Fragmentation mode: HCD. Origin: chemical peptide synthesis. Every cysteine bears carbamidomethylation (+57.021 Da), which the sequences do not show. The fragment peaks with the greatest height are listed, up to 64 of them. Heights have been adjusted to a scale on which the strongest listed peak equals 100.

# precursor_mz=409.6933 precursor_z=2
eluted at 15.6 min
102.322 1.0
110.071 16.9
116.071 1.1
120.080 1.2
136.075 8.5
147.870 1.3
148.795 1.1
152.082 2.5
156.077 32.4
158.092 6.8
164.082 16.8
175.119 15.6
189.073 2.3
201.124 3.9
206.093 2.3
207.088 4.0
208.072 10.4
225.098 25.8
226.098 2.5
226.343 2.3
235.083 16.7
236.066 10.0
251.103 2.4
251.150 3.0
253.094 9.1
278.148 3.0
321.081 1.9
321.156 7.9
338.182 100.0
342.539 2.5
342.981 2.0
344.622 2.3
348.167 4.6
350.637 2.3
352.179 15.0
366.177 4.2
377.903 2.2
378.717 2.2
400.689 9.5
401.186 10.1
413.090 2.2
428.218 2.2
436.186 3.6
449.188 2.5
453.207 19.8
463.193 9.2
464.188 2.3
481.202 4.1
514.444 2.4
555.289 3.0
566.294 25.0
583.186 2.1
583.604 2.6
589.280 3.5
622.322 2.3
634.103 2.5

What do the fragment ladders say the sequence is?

With a charge of 2+, the precursor at m/z 409.6933 amounts to 817.372 Da as a neutral molecule.

y series (read from the C-terminus; start 19.018, water plus a proton):
y1 175.119: +156.101 = R
y2 338.182: +163.063 = Y
y3 453.207: +115.025 = D
y4 566.294: +113.087 = L/I
The last y ion falls 252.09 short of MH+, which corresponds to perhaps D + H (order unknown)

b ladder, read from the N-terminal end, beginning with a proton (1.007):
b2 253.094: +252.087 = perhaps D + H (order unknown)
b3 366.177: +113.083 = L/I
b4 481.202: +115.025 = D
The whole peptide (MH+ - H2O) lies 319.17 above the last b ion, matching perhaps R + Y (order unknown)

Putting the steps together: <252.087>LDYR. This is not a full sequence. Any L could be I.

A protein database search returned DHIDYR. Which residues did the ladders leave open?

252.087 = DH (calculated 252.086)
Calculated mass 817.372 Da; observed 817.372 Da.

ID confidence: confident
Fragment matches:
- 110.071: H immonium
- 136.075: Y immonium
- 158.092: y1-NH3
- 175.119: y1
- 225.098: a2
- 235.083: b2-H2O
- 251.150: HI internal
- 253.094: b2
- 321.156: y2-NH3
- 338.182: y2
- 348.167: b3-H2O
- 352.179: y5^2
- 366.177: b3
- 400.689: precursor-H2O^2
- 436.186: y3-NH3
- 453.207: y3
- 463.193: b4-H2O
- 481.202: b4
- 566.294: y4